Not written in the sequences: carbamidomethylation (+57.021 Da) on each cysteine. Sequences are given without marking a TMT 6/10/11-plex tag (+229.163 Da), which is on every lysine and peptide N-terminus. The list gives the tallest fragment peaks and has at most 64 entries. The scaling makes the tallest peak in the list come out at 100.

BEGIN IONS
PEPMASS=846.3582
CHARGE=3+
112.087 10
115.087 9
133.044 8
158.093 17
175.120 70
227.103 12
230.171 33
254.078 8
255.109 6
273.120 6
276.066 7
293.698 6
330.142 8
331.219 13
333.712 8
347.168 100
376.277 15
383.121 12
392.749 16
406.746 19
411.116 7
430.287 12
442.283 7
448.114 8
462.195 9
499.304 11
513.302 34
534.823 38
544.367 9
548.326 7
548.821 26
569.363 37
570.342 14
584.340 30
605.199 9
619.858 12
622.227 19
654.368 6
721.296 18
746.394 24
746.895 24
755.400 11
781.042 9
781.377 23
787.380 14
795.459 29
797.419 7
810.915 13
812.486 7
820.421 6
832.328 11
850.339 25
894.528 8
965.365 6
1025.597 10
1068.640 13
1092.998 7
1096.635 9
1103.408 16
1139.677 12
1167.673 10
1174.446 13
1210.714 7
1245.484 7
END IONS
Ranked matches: {"TVRPEVNAAAS[Phospho]S[Phospho]DEVCDGDR": "99%"}
From protein: Lysine-specific demethylase PHF2 (Phf2, Q9WTU0) | Location: 448-467 | Neutral mass: 2536.053 Da | Order taken from the database: P4-E5, V6-N7, G18-D19
Fragment annotation:
* 112.087 = Imm-R-NH3
* 133.044 = Imm-C(cam)
* 158.093 = y1-NH3
* 175.120 = y1
* 227.103 = PE internal
* 230.171 = tag ion
* 273.120 = y2-NH3
* 276.066 = CD internal
* 293.698 = b3 2+
* 330.142 = y3-NH3
* 331.219 = b1
* 333.712 = b4-NH3 2+
* 347.168 = y3
* 406.746 = b5 2+
* 430.287 = b2
* 448.114 = CDGD internal
* 462.195 = y4
* 513.302 = b7 2+
* 548.821 = b8 2+
* 569.363 = b3-NH3
* 584.340 = b9 2+
* 605.199 = y5-NH3
* 619.858 = b10 2+
* 622.227 = y5
* 654.368 = b11-H3PO4 2+
* 721.296 = y6
* 795.459 = b5-NH3
* 812.486 = b5
* 832.328 = y7-H2O
* 850.339 = y7
* 894.528 = b6-NH3
* 965.365 = y8
* 1025.597 = b7
* 1068.640 = a8
* 1096.635 = b8
* 1139.677 = a9
* 1167.673 = b9

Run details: The biological material was derived from Mus musculus.